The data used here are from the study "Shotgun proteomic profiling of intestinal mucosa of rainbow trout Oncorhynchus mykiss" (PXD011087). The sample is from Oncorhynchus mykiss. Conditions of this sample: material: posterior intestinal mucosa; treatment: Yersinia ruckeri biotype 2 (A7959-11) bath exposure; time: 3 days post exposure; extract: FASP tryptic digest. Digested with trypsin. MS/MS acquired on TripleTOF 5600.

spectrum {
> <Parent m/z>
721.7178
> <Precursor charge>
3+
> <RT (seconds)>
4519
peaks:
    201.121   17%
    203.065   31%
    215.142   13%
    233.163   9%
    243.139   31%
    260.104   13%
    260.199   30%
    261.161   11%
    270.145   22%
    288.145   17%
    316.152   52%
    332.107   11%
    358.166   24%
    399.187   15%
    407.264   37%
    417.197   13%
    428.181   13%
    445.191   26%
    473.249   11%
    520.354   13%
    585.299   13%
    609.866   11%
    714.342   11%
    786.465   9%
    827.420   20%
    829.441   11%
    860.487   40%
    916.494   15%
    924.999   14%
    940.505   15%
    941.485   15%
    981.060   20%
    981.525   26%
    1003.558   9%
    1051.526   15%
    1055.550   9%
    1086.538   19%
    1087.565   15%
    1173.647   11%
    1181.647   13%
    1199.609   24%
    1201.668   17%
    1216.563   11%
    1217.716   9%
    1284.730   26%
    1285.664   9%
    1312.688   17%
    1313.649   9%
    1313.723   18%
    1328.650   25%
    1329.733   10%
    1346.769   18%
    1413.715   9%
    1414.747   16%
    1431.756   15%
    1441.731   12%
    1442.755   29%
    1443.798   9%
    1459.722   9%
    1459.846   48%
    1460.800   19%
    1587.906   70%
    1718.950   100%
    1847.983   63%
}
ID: SDLEMQIEGLREELIFLK
Probability correct: 99%
Theoretical neutral mass: 2162.1293 Da
Neutral mass: 2162.132 Da
Order not shown by the fragments: S1-D2, G9-L14, L17-K18
Interpreted peaks:
- 203.065: b2
- 233.163: internal IF-CO
- 260.104: internal MQ
- 260.199: y2
- 261.161: internal IF
- 316.152: b3
- 407.264: y3
- 417.197: a4
- 445.191: b4
- 520.354: y4
- 1217.716: y10
- 1329.733: y11-NH3
- 1346.769: y11
- 1459.846: y12
- 1587.906: y13
- 1718.950: y14
- 1847.983: y15